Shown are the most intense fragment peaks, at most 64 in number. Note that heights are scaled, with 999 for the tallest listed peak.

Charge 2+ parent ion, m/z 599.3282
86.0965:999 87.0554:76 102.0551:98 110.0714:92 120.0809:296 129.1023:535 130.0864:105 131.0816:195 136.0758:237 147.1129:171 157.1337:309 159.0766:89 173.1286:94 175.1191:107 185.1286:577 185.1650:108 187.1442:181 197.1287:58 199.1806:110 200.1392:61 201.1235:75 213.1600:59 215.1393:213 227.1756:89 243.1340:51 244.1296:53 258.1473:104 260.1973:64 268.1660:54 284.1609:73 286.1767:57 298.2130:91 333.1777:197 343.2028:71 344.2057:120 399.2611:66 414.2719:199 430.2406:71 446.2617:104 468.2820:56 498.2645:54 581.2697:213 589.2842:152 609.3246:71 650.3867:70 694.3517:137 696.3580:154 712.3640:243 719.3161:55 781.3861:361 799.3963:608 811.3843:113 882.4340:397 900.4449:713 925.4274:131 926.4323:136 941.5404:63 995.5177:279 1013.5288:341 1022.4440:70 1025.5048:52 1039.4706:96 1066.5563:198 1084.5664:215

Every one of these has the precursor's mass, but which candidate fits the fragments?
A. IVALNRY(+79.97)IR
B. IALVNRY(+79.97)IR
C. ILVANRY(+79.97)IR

The peptide is IALVNRY(+79.97)IR (B). Matched b and y fragment ions: 3 for A, 6 for B and 3 for C.

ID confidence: 99%
Assigned peaks: 86.10 (imm(L/I)) | 87.06 (imm(N)) | 136.08 (imm(Y)) | 157.13 (a2) | 175.12 (y1) | 185.13 (b2) | 298.21 (b3) | 900.44 (y6) | 1013.53 (y7) | 1084.57 (y8)